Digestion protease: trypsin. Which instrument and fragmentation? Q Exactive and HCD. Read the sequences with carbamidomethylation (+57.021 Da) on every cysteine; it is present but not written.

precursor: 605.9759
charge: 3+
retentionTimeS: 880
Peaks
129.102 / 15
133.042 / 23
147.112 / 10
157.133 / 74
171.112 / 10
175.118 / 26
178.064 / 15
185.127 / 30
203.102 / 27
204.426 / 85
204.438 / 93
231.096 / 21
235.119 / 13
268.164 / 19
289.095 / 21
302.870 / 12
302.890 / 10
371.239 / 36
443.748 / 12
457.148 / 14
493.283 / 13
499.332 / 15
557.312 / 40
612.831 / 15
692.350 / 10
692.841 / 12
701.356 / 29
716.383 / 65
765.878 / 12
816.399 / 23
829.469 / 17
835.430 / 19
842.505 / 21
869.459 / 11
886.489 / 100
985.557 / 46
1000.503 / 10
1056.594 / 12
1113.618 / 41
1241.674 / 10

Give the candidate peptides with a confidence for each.
ALTECQGAVGLGCKPVR
Estimated confidence: very strong
Alternative assignments: -

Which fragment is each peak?
ion	m/z
Imm-C(cam)	133.042
a2	157.133
int AV	171.112
y1	175.118
b2	185.127
int TE-CO	203.102
int TE	231.096
b3-H2O	268.164
int CQ	289.095
y3	371.239
y8++	443.748
y9++	493.283
y4	499.332
y11++	557.312
y12-NH3++	612.831
y13-NH3++	692.841
y13++	701.356
y6	716.383
y14++	765.878
y15++	816.399
y7	829.469
y8-NH3	869.459
y8	886.489
y9	985.557
y10	1056.594
y11	1113.618
y12	1241.674

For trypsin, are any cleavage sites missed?
Zero missed sites.

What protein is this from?
tRNA selenocysteine 1-associated protein 1 (Trnau1ap, Q80VC6), residues 153 to 169.

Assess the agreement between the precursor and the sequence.
The theoretical value, m/z 605.9783, yields a relative error of -4.0 ppm.

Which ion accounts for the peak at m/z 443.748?
m/z 443.748 is due to y8++, that is, the last 8 residues (GLGCKPVR), charge 2+.